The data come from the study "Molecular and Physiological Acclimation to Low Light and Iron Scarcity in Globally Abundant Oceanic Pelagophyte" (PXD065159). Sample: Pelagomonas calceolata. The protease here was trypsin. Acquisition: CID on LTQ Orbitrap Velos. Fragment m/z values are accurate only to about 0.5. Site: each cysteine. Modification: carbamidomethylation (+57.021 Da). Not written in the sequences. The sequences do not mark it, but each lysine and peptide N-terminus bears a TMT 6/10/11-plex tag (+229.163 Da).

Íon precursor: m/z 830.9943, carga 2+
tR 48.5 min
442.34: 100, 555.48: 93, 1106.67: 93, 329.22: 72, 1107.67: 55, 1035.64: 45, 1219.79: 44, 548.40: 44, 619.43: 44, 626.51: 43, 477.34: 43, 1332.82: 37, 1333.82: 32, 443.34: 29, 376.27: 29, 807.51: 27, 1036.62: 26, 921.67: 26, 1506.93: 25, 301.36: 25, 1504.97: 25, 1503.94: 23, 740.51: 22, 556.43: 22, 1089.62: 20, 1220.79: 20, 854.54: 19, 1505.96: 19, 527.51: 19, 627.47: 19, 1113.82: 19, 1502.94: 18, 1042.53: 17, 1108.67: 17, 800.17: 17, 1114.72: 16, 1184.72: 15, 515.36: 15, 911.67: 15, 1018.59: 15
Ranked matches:
1. VLIANNGMAATK 99%
Modified residues: only the fixed ones; Formula: C67[13C]8H131N17[15N]2O20S; Theoretical neutral mass: 1659.9748 Da; Mass error: -0.4 ppm; Precursor neutral mass: 1659.974 Da; Residues the ladder does not order: none
Peak annotations: 301.36 -> a1 | 329.22 -> b1 | 376.27 -> y1 | 442.34 -> b2 | 443.34 -> b2+i | 477.34 -> y2 | 527.51 -> a3 | 548.40 -> y3 | 555.48 -> b3 | 556.43 -> b3+i | 619.43 -> y4 | 626.51 -> b4 | 627.47 -> b4+i | 740.51 -> b5 | 807.51 -> y6 | 854.54 -> b6 | 911.67 -> b7 | 921.67 -> y7 | 1018.59 -> y8-NH3 | 1035.64 -> y8 | 1036.62 -> y8+i | 1042.53 -> b8 | 1089.62 -> y9-NH3 | 1106.67 -> y9 | 1107.67 -> y9+i | 1113.82 -> b9 | 1114.72 -> b9+i | 1184.72 -> b10 | 1219.79 -> y10 | 1220.79 -> y10+i | 1332.82 -> y11 | 1333.82 -> y11+i